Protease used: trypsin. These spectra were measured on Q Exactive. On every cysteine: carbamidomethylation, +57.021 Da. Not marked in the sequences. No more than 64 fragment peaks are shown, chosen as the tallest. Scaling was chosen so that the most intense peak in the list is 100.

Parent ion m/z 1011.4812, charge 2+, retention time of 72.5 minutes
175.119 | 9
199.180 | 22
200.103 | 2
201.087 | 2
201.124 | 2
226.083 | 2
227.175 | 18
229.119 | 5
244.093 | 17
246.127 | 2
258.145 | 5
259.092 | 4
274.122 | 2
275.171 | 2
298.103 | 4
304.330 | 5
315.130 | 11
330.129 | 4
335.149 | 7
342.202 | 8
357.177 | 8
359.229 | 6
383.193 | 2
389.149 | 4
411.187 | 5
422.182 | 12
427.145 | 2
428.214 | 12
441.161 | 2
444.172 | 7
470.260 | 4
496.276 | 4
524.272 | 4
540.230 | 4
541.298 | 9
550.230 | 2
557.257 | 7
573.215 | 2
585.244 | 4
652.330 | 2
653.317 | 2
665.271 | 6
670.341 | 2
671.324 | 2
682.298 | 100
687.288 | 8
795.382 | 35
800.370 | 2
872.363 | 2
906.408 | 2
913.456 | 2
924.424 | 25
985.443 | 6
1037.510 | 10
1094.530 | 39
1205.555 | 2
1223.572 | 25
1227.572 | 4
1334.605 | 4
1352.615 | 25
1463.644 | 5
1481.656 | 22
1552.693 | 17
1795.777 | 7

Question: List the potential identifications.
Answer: ILDQAEEEGLELPYSCR (almost certain, 99%)

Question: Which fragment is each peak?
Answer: 175.119 [y1]; 199.180 [a2]; 200.103 [internal QA]; 201.087 [internal AE]; 201.124 [internal LD-CO]; 227.175 [b2]; 229.119 [internal LD]; 244.093 [internal DQ]; 259.092 [internal EE]; 315.130 [internal DQA]; 330.129 [internal AEE]; 335.149 [y2]; 342.202 [b3]; 357.177 [internal LDQ]; 422.182 [y3]; 428.214 [internal LDQA]; 444.172 [internal DQAE]; 470.260 [b4]; 524.272 [b5-NH3]; 541.298 [b5]; 585.244 [y4]; 652.330 [b6-H2O]; 653.317 [b6-NH3]; 665.271 [y5-NH3]; 670.341 [b6]; 682.298 [y5]; 795.382 [y6]; 906.408 [y7-H2O]; 924.424 [y7]; 985.443 [b9]; 1037.510 [y8]; 1094.530 [y9]; 1205.555 [y10-H2O]; 1223.572 [y10]; 1227.572 [b11]; 1334.605 [y11-H2O]; 1352.615 [y11]; 1463.644 [y12-H2O]; 1481.656 [y12]; 1552.693 [y13]; 1795.777 [y15]

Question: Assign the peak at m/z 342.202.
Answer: m/z 342.202 is identified as b3, representing the first 3 residues (ILD), charge 1+.

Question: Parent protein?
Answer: Ferredoxin (Ferredoxin, A0A1Q9EKW2, Symbiodinium microadriaticum), residues 94 to 110; it is shared, with other genes numbering 4.